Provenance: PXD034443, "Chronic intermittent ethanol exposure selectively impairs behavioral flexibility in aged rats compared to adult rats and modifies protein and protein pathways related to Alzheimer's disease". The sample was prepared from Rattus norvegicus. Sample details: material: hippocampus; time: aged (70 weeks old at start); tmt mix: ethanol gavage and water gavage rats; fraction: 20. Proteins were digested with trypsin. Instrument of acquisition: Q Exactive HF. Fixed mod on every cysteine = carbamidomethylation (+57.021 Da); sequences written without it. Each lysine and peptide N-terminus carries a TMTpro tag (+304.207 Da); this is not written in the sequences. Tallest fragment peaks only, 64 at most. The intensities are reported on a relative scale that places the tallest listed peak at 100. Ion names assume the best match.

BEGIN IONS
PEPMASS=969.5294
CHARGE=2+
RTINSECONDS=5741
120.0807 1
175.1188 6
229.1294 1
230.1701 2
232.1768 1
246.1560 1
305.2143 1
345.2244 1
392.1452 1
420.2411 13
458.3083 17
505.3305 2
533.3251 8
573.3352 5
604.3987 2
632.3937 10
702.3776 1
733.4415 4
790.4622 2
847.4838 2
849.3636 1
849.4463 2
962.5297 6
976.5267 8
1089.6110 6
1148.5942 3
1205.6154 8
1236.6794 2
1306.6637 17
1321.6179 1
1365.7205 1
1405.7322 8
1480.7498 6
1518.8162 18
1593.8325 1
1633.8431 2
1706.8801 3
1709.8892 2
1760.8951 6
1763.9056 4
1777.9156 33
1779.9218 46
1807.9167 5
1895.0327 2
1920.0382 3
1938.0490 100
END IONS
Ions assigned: 175.1188 [y1 +R] | 246.1560 [y2 +A] | 345.2244 [y3 +V] | 458.3083 [y4 +I] | 573.3352 [y5 +D] | 702.3776 [y6 +E] | 849.4463 [y7 +F] | 962.5297 [y8 +L] | 1148.5942 [y10 +GE] | 1205.6154 [y11 +G] | 1306.6637 [y12 +T] | 1405.7322 [y13 +V] | 1518.8162 [y14 +L] | 420.2411 [b1 +D] | 533.3251 [b2 +L] | 632.3937 [b3 +V] | 733.4415 [b4 +T] | 790.4622 [b5 +G] | 847.4838 [b6 +G] | 976.5267 [b7 +E] | 1089.6110 [b8 +L] | 1236.6794 [b9 +F] | 1365.7205 [b10 +E] | 1480.7498 [b11 +D] | 1593.8325 [b12 +I] | 229.1294 [y2-NH3] | 505.3305 [a2] | 604.3987 [a3] | 1938.0490 [p] | 392.1452 [internal FED] | 120.0807 [Imm-F] | 305.2143 [tag ion]
Best match: DLVTGGELFEDIVAR
Match confidence: 99%
Formula: C80[13C]7H141N19[15N]2O28 | Monoisotopic mass: 1937.0430 Da | Error: +0.6 ppm | Intensity explained: 70% | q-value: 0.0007 | Observed mass: 1937.044 Da | Peptide ends: one end was not made by the enzyme | Residues the ladder does not order: none